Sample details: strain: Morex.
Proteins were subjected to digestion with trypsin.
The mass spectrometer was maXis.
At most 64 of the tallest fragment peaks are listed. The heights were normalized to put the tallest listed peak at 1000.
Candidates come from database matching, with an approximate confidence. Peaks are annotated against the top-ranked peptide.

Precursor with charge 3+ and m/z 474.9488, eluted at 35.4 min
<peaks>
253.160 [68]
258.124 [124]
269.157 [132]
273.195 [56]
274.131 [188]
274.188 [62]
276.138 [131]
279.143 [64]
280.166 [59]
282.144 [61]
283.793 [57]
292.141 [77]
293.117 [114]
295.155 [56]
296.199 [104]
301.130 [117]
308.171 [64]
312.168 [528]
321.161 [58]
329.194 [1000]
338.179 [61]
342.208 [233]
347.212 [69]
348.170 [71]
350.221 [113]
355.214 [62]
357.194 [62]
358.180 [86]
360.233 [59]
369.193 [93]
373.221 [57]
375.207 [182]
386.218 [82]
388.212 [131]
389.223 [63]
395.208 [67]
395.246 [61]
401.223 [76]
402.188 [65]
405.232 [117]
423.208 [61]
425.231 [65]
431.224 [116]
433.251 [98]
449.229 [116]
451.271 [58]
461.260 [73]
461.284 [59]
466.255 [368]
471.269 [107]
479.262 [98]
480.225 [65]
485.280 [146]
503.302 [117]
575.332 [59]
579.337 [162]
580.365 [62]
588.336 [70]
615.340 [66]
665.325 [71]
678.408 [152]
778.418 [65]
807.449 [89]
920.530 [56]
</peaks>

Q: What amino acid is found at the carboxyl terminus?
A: Residue: arginine (R).

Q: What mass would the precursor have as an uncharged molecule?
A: 1421.825 Da. Working: subtract the proton mass 1.00728 from the m/z, then multiply by 3.

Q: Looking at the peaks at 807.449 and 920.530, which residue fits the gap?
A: The two peaks differ by 113.081; this matches leucine or isoleucine (L/I), residue mass 113.084.

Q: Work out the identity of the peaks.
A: 329.194 y(3) +PGR | 466.255 y(4) +H | 579.337 y(5) +I | 678.408 y(6) +V | 807.449 y(7) +E | 920.530 y(8) +L | 503.302 b(4) | 373.221 b(6)^2+ +LE | 312.168 y(3)-17 | 449.229 y(4)-17 | 575.332 y(10)-17^2+ | 386.218 b(3)-18 | 485.280 b(4)-18 | 276.138 internal QF | 292.141 internal HPG | 350.221 internal VIH | 360.233 internal FVL | 375.207 internal QFV | 479.262 internal EVIH

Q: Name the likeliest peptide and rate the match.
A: {"KQFVLEVIHPGR": "99%"}

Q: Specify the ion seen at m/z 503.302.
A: The peak at m/z 503.302 belongs to b(4), i.e. the first 4 residues (KQFV), charge 1+.

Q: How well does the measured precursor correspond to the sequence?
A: +7.2 ppm, based on a calculated m/z of 474.9454.

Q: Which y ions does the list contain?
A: y3, y4, y5, y6, y7 and y8.

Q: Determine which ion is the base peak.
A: That peak, m/z 329.194, is y(3): the last 3 residues (PGR), charge 1+.